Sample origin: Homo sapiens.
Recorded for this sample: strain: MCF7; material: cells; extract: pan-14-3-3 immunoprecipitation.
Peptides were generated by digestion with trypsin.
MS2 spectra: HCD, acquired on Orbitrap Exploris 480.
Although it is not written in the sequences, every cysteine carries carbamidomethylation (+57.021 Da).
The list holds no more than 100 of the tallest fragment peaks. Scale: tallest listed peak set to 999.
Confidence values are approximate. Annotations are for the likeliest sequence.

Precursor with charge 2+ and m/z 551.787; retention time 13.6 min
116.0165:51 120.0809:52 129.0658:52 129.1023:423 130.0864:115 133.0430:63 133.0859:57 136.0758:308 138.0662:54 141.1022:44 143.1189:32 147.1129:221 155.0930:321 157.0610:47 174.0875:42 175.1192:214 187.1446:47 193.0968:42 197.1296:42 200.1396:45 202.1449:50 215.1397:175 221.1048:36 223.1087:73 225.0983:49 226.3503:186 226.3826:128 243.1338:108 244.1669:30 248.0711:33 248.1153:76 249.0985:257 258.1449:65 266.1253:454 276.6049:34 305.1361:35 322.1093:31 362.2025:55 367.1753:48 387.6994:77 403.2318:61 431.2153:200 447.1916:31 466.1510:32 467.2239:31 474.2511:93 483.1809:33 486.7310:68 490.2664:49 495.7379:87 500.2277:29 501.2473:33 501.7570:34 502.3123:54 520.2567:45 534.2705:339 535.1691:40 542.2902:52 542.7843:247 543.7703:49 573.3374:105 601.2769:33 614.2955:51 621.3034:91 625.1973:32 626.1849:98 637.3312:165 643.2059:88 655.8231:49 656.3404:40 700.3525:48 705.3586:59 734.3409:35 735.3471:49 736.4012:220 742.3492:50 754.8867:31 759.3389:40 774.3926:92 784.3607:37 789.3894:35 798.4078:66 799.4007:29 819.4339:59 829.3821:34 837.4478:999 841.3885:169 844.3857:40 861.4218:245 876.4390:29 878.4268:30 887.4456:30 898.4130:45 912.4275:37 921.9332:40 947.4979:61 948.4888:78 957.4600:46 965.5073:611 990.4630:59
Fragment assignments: {"837.4478": "y7", "965.5073": "y8", "266.1253": "b2", "136.0758": "Imm-Y", "249.0985": "b2-NH3", "542.7843": "parent-H2O++", "736.4012": "y6", "175.1192": "y1", "573.3374": "y5", "474.2511": "y8-H2O++", "948.4888": "y8-NH3", "248.1153": "b2-H2O", "403.2318": "y3", "947.4979": "y8-H2O", "819.4339": "y7-H2O", "367.1753": "b3", "601.2769": "b5"}
Best match: HQTYAVVER 0.99
Mods: none
Elemental formula: C48H75N15O15
Explained intensity: 39%
Cleavages seen: 7 of 8
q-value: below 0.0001
Protein: Ras-related protein Rab-25 (RAB25, P57735)
Position in protein: 97-105
Organism: Homo sapiens
Neutral mass: 1101.559 Da